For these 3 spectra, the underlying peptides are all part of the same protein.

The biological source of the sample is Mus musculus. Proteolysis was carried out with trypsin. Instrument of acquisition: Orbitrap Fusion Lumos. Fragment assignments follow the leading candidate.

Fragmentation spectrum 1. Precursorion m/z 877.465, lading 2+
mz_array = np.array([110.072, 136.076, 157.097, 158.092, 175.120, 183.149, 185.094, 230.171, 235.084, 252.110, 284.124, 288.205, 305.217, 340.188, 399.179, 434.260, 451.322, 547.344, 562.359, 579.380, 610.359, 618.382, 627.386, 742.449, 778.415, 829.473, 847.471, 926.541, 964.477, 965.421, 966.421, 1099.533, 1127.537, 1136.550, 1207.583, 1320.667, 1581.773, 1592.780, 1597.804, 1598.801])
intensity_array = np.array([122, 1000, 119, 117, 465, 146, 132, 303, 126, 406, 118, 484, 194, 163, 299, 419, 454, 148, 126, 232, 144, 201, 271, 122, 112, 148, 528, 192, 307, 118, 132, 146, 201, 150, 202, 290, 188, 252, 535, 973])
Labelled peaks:
175.12 y1 +R
288.21 y2 +L
627.39 y5 +PIE
847.47 y7 +GY
1136.55 y9 +C[Carbamidomethyl]E
1207.58 y10 +A
1320.67 y11 +L
434.26 b1 +[TMTpro]-E
547.34 b2 +L
618.38 b3 +A
778.42 b4 +C[Carbamidomethyl]
964.48 b6 +EG
1127.54 b7 +Y
158.09 y1-17
610.36 y5-17
340.19 int(PIE)
136.08 Y immonium
305.22 whole tag
Match: [TMTpro]-ELAC[Carbamidomethyl]EGYPIELR (prob. 99%)

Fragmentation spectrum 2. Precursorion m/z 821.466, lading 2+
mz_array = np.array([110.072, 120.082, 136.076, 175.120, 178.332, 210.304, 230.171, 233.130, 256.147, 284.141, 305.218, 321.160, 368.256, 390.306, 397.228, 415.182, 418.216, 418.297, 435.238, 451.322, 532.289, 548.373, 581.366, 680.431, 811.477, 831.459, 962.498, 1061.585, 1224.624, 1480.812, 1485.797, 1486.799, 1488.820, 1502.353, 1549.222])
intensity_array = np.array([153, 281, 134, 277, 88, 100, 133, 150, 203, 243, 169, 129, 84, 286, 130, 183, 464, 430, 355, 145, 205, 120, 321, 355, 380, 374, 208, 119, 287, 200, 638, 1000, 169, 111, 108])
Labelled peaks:
175.12 y1 +R
435.24 y3 +PY
831.46 y6 +PWI
962.50 y7 +M
1224.62 y9 +YV
418.30 b1 +[TMTpro]-I
581.37 b2 +Y
680.43 b3 +V
811.48 b4 +M
321.16 y2-17
418.22 y3-17
390.31 a1
256.15 int(PW-28)
284.14 int(PW)
397.23 int(PWI)
415.18 int(MPW)
136.08 Y immonium
305.22 whole tag
Match: [TMTpro]-IYVMPWIPYR (prob. 99%)

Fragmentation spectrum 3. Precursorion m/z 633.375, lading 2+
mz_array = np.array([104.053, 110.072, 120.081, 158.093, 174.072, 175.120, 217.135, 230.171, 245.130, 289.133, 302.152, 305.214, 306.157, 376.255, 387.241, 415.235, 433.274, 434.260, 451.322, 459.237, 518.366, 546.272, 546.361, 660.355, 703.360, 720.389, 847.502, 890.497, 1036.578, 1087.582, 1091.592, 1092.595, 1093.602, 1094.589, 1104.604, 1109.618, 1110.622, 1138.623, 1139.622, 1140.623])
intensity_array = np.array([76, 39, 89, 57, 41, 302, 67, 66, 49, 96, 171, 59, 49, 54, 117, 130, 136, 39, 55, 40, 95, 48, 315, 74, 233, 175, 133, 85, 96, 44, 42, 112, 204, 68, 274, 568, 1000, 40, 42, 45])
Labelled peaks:
175.12 y1 +R
306.16 y2 +M
720.39 y6
890.50 y8 +GL
376.26 b1 +[TMTpro]-A
433.27 b2 +G
546.36 b3 +L
847.50 b6 +PFG
158.09 y1-17
289.13 y2-17
459.24 y4-17
703.36 y6-17
518.37 a3
302.15 int(PFG)
415.24 int(GLPF)
546.27 int(PFGLM)
104.05 M immonium
120.08 F immonium
305.21 whole tag
Match: [TMTpro]-AGLPFGLMR (prob. 99%)

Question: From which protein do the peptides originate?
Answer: Adhesion G protein-coupled receptor L1 (Adgrl1, Q80TR1).

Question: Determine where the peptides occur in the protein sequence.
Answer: AGLPFGLMR (28-36), ELACEGYPIELR (38-49), IYVMPWIPYR (169-178).

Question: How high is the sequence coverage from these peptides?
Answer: 2% of the protein: 31 of 1466 residues.